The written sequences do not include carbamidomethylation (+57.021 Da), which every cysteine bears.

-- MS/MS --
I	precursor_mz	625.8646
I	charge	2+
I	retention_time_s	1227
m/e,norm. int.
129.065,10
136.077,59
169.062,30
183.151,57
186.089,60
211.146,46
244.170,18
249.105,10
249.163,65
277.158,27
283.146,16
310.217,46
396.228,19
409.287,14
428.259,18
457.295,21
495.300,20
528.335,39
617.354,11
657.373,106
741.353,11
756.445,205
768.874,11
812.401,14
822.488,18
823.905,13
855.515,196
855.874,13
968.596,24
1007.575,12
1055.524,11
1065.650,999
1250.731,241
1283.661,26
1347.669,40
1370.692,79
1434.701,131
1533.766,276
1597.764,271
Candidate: GQPIVVEAGRPK
Estimated probability: 99%
Formula: C55H95N17O16
Calculated mass: 1249.7143 Da
Precursor mass error: +0.3 ppm
Matched intensity: 67%
Observed mass: 1249.715 Da
Order not fixed by the main ion series: G1-Q2, G9-R10, P11-K12
Assignments:
* 244.17 = y2 +PK
* 457.30 = y4 +GR
* 528.34 = y5 +A
* 657.37 = y6 +E
* 756.45 = y7 +V
* 855.52 = y8 +V
* 428.26 = y8^2
* 968.60 = y9 +I
* 1065.65 = y10 +P
* 186.09 = b2 +GQ
* 283.15 = b3 +P
* 396.23 = b4 +I
* 495.30 = b5 +V
* 1007.58 = b10
* 169.06 = b2-NH3
* 617.35 = precursor-NH3^2
* 1250.73 = precursor
* 183.15 = int PI-CO
* 211.15 = int PI
* 310.22 = int PIV
* 409.29 = int PIVV

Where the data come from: Species: Drosophila melanogaster. The protease here was trypsin. Source instrument: Orbitrap Fusion Lumos.